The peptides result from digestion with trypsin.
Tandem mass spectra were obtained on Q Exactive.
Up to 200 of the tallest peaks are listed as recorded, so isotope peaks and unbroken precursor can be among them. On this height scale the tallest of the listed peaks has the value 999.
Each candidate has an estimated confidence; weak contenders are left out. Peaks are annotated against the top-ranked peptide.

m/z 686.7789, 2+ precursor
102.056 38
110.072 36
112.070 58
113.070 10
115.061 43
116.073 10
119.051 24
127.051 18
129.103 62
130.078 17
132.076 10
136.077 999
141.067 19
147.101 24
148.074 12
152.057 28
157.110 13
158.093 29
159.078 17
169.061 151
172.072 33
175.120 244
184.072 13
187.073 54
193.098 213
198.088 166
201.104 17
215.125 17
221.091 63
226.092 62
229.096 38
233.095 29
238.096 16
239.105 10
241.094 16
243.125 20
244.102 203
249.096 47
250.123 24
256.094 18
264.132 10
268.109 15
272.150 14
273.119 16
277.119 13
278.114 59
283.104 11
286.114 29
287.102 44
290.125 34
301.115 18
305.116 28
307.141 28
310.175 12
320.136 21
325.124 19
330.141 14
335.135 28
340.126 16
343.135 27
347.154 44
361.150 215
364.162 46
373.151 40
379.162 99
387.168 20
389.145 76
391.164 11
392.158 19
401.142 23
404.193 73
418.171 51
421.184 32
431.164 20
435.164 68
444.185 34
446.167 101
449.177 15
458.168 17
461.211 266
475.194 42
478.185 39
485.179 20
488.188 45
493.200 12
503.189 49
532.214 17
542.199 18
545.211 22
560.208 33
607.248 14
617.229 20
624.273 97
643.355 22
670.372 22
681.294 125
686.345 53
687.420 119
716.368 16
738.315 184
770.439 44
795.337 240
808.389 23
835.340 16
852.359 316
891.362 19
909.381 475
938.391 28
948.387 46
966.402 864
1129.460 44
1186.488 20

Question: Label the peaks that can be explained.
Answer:
mz,ion
102.056,a1
136.077,Y immonium
158.093,y1-NH3
159.078,a2
169.061,b2-H2O
172.072,int GGG
175.120,y1
187.073,b2
193.098,int GY-CO
221.091,int GY
273.119,y2-NH3
278.114,int GGY
330.141,y3-NH3
335.135,int GGYG
361.150,y8-NH3(2+)
389.145,b4-H2O
404.193,y4
418.171,y10-NH3(2+)
444.185,y5-NH3
446.167,b5-H2O
461.211,y5
475.194,y12-NH3(2+)
503.189,b6-H2O
560.208,b7-H2O
607.248,y6-NH3
617.229,b8-H2O
624.273,y6
681.294,y7
738.315,y8
795.337,y9
835.340,y10-NH3
852.359,y10
891.362,y11-H2O
909.381,y11
948.387,y12-H2O
966.402,y12
1129.460,y13
1186.488,y14

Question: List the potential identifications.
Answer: EGGYGGGGGGYGGGDR (firm)

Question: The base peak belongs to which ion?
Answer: Ion: Y immonium. m/z: 136.077. Corresponds to the immonium ion of tyrosine.

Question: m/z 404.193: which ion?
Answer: The peak at m/z 404.193 comes from y4, that is, the last 4 residues (GGDR), charge 1+.

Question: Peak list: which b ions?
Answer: b2.